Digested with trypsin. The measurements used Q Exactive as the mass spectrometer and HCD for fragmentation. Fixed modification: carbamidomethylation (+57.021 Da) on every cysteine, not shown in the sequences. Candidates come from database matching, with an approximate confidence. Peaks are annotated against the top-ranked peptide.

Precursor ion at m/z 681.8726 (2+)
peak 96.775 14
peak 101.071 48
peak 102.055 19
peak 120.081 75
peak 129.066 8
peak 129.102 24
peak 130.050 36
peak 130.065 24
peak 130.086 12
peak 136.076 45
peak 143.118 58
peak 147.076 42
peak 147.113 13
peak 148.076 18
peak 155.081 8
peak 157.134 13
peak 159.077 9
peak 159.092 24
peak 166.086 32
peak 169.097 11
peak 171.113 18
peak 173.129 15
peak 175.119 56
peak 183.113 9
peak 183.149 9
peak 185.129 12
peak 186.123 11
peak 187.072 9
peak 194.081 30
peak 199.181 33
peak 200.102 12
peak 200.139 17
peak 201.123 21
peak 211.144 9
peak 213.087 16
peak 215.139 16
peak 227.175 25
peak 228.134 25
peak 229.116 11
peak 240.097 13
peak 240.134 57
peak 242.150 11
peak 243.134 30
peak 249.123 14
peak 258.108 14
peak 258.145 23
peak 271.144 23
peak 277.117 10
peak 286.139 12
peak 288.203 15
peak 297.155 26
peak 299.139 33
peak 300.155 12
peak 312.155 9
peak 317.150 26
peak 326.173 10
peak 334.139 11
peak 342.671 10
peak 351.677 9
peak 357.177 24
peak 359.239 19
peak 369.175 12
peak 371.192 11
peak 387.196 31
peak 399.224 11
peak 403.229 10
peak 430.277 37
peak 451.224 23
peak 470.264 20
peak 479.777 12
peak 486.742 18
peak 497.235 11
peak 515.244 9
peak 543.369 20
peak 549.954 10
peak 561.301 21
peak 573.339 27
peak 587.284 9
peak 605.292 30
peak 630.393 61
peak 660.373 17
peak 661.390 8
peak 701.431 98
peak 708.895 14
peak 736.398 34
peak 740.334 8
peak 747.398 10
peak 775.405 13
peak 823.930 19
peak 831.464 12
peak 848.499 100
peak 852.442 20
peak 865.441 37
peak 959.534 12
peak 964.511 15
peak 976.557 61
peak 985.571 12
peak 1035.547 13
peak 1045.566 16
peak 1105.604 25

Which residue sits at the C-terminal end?
That is arginine (R).

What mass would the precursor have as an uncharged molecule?
Mass (neutral) 1361.731 Da, computed as (m/z − 1.00728) × 2.

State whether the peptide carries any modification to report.
None to report.

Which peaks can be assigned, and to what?
y1 +R at 175.119; y2 +L at 288.203; y3 +A at 359.239; y4 +A at 430.277; y6 +SI at 630.393; y7 +A at 701.431; y8 +F at 848.499; y9 +Q at 976.557; y10 +E at 1105.604; b3 +GSL at 258.145; b5 +EQ at 515.244; y8-NH3 at 831.464; y9-NH3 at 959.534; y9-H2O++ at 479.777; b3-H2O at 240.134; b4-H2O at 369.175; b5-H2O at 497.235; int(LEQ) at 371.192; imm. Q at 101.071; imm. E at 102.055; imm. F at 120.081

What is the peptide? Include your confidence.
GSLEQFASIAALR - 0.99

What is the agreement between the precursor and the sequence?
The m/z should be 681.8724 in theory, so the error is +0.2 ppm.